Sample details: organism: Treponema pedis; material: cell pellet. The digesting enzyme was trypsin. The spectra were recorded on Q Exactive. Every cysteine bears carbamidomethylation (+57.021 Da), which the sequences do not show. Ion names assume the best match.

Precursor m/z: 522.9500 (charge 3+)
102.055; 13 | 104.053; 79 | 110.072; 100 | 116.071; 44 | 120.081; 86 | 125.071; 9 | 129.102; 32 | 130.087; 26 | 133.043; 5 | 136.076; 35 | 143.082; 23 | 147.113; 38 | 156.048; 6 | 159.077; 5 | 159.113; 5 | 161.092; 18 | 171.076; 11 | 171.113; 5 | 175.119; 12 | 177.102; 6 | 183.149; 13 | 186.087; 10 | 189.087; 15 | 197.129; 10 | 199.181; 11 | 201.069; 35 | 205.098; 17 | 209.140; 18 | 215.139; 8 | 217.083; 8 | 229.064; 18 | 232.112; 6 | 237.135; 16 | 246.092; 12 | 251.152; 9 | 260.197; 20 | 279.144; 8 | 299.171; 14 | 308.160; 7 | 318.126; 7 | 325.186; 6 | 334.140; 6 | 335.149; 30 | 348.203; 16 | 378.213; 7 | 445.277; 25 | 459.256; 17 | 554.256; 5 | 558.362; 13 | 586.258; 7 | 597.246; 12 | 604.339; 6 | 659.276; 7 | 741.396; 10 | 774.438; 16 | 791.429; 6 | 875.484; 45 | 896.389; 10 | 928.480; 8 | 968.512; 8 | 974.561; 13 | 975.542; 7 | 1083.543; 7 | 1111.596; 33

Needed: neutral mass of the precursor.
1565.828 Da, the result of (m/z minus 1.00728) times 3.

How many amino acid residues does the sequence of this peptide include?
The peptide has 14 residues.

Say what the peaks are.
y1 +K (147.113), y2 +L (260.197), y4 +GQ (445.277), y5 +I (558.362), y7 +SE (774.438), y8 +T (875.484), y9 +V (974.561), b2 +MN (246.092), y1-18 (129.102), y1-17 (130.087), y11-17^2 (604.339), b2-17 (229.064), internal IGQ (299.171), internal NPI (325.186), internal PIH (348.203), Imm-E (102.055), Imm-M (104.053), Imm-H (110.072)

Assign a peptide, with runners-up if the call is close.
MNPIHVTSEIGQLK
Probability correct: 99%
Not ruled out: none close

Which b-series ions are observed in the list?
b2.